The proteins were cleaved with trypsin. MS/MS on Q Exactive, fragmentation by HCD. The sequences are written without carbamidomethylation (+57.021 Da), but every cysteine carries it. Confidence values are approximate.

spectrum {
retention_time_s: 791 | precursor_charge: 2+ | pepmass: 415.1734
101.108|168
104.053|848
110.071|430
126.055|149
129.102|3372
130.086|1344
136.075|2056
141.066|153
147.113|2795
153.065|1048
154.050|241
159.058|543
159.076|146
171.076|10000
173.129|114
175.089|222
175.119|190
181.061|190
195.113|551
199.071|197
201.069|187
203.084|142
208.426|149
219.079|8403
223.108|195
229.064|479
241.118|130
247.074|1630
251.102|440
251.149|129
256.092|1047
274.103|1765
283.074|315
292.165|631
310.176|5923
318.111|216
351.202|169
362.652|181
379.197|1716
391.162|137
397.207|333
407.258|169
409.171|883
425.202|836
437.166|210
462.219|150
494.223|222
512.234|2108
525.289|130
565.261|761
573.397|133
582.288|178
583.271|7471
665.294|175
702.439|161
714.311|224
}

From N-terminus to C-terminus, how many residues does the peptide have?
Its length is 7 residues.

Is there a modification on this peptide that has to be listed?
Yes, as follows: deamidation on N5.

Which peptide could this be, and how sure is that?
DMASN[Deamidated]YK
Assignment confidence: 99%
Alternative assignments: -

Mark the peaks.
imm K: 101.108
imm M: 104.053
y1-18: 129.102
y1-17: 130.086
imm Y: 136.075
internal AS-18: 141.066
y1: 147.113
internal AS: 159.076
internal MA-28: 175.089
internal MA: 203.084
a2: 219.079
b2-18: 229.064
b2: 247.074
internal ASN[Deamidated]-18: 256.092
internal ASN[Deamidated]: 274.103
y2-18: 292.165
y2: 310.176
b3: 318.111
y3: 425.202
internal ASN[Deamidated]Y: 437.166
y4-18: 494.223
y4: 512.234
y5-18: 565.261
y5: 583.271
y6: 714.311

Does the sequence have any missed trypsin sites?
Count: 0.

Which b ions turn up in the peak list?
b2 and b3.

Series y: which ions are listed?
y1, y2, y3, y4, y5 and y6.